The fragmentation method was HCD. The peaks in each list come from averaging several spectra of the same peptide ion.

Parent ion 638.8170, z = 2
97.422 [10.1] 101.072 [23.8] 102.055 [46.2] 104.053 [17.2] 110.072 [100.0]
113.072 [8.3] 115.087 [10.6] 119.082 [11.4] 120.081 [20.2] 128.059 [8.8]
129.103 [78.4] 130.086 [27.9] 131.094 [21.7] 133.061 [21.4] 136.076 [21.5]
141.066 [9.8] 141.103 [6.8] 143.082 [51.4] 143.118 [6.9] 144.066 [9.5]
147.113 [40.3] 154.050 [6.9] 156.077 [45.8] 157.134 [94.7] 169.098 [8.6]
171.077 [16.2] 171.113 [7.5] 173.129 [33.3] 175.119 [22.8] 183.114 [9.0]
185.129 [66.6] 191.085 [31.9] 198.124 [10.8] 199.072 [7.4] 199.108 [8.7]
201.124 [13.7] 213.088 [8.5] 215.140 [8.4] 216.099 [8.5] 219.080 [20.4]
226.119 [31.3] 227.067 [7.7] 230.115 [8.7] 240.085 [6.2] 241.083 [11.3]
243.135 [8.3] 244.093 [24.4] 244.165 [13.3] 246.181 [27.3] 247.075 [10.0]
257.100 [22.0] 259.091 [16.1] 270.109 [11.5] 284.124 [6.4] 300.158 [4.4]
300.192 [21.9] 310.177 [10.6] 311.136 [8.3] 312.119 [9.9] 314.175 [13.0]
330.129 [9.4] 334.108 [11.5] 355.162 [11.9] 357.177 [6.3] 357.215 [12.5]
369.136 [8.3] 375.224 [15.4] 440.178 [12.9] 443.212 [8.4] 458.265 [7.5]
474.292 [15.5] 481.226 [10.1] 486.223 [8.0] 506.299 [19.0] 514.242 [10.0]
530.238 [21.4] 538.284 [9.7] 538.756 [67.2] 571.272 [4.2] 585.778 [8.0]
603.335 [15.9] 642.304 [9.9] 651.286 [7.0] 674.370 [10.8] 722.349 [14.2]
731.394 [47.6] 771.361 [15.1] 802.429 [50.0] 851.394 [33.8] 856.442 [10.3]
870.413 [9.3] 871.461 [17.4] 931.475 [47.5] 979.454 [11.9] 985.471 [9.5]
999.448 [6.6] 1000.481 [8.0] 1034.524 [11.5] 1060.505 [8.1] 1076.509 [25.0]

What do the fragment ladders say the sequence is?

The precursor is at m/z 638.8170, its charge is 2+, and its neutral mass is 1275.619 Da.

Take water plus a proton (19.018) as the start and read the y series from the C-terminus:
y1 147.113: +128.095 = K
y2 246.181: +99.068 = V
y3 375.224: +129.043 = E
y4 474.292: +99.068 = V
y5 603.335: +129.043 = E
y6 674.370: +71.035 = A
y7 731.394: +57.024 = G
y8 802.429: +71.035 = A
y9 931.475: +129.046 = E
y10 1060.505: +129.030 = E
End of the y ladder to MH+: 216.12 = a gap, left open

That gives [gap 216.12]EEAGAEVEVK; these steps do not settle the rest.

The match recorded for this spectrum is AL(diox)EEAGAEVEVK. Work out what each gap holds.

216.12: AL(diox), 216.111 by calculation
Calculated mass 1275.619 Da; observed 1275.619 Da.

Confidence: near certain
Ion assignments:
imm. E	102.055
y1-H2O	129.103
y1-NH3	130.086
y1	147.113
b2-H2O	199.108
y2	246.181
y3-H2O	357.215
y3	375.224
y4	474.292
y5	603.335
y6	674.370
y7	731.394
y8	802.429
y9	931.475
y10	1060.505